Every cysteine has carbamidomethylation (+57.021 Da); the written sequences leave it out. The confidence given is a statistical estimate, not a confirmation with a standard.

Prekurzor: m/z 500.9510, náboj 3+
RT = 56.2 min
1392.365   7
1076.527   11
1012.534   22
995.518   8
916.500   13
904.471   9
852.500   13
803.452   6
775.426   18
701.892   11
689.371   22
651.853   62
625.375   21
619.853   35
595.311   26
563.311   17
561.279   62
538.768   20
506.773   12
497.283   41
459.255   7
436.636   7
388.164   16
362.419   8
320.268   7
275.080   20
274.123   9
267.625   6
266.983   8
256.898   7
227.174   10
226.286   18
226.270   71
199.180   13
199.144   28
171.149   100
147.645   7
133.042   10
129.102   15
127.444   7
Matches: {"VVLLCNLKPAAM(+15.99)R": "99%"}
Modifications: oxidation on M12
Monoisotopic mass: 1499.8316 Da
Mass error: -0.3 ppm
Explained intensity: 72%
From protein: methionine--tRNA ligase (CHLRE_02g087950v5, A0A2K3E124)
Position in protein: 870-882
Fragment annotation:
* 133.04 = Imm-C(cam)
* 171.15 = a2
* 199.14 = b2
* 199.18 = internal LL-CO
* 227.17 = internal LL
* 274.12 = internal LC
* 275.08 = internal CN
* 388.16 = internal LCN
* 497.28 = y5-CH4SO
* 506.77 = y9-CH4SO 2+
* 538.77 = y9 2+
* 561.28 = y5
* 563.31 = y10-CH4SO 2+
* 595.31 = y10 2+
* 619.85 = y11-CH4SO 2+
* 625.38 = y6-CH4SO
* 651.85 = y11 2+
* 689.37 = y6
* 852.50 = y8-CH4SO
* 916.50 = y8
* 1012.53 = y9-CH4SO
* 1076.53 = y9

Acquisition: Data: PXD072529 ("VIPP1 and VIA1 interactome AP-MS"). Organisms in this study: Synechocystis sp. PCC 6803 and Chlamydomonas reinhardtii. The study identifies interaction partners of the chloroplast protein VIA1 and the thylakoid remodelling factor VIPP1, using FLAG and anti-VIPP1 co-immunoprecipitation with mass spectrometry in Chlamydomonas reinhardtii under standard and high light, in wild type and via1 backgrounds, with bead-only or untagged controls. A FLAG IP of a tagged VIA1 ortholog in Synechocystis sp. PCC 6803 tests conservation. The sample: extract: co-immunoprecipitation eluate, in-gel trypsin digest. Digestion protease: trypsin. Precursor fragmentation: HCD.